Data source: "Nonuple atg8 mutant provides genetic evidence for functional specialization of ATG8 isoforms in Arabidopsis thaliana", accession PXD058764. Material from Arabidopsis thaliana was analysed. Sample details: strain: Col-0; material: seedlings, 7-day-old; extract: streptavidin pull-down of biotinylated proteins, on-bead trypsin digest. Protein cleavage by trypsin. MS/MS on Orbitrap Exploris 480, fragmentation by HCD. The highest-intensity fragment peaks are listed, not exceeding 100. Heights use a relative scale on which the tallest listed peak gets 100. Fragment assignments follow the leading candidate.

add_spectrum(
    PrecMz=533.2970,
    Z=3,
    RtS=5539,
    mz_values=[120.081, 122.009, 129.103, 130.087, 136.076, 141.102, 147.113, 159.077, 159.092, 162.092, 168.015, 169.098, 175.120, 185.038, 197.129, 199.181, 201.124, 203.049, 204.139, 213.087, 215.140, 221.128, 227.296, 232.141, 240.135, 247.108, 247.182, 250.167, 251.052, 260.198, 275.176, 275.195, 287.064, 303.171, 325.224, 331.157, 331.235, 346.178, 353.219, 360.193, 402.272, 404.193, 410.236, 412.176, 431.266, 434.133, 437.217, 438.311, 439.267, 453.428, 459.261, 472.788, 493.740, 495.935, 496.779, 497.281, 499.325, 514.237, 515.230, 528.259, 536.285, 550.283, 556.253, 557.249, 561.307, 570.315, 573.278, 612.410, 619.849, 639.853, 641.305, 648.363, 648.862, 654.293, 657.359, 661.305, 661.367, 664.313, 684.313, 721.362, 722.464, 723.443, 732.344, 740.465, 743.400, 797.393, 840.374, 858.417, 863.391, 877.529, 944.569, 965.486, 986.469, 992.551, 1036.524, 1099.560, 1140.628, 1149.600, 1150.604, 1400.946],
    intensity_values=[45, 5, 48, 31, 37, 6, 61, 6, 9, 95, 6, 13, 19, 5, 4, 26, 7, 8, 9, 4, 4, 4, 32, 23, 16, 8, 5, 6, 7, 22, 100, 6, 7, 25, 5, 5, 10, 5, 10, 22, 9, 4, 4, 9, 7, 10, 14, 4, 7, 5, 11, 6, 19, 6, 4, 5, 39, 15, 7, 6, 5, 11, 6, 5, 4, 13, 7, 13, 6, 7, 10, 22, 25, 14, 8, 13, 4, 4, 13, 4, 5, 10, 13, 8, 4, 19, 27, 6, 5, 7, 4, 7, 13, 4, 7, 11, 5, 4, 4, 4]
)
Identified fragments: imm(F) 120.081, y1-H2O 129.103, y1-NH3 130.087, imm(Y) 136.076, internal PA-CO 141.102, y1 147.113, internal PA 169.098, internal PAA 240.135, y5^2+ 250.167, y2 260.198, a2 275.176, b2 303.171, y3 331.235, internal LPAA 353.219, b3 360.193, y4 402.272, a4 431.266, y8^2+ 439.267, b4 459.261, b8^2+ 493.740, y9^2+ 496.779, y9^2+ isotope 497.281, y5 499.325, b9^2+ 550.283, y10-H2O^2+ 561.307, y10^2+ 570.315, y6 612.410, y11^2+ 619.849, y12-NH3^2+ 639.853, y12^2+ 648.363, y12^2+ isotope 648.862, b6 721.362, y7-NH3 723.443, y7 740.465, b7 858.417, y8 877.529, b8 986.469, y9 992.551, b9 1099.560
Best hit: (+26.02)-IYGVFDHQLPAALK
Confidence in the match: good, 85%
Runners-up: none
Mods: an acetaldehyde adduct on the N-terminus
Calculated mass: 1596.8664 Da
Bond coverage: 12 of 13
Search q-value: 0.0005
Protein: Phragmoplastin DRP1C (DRP1C, Q8LF21)
Protein positions: 361-374
Residues whose order the peaks leave open: I1-Y2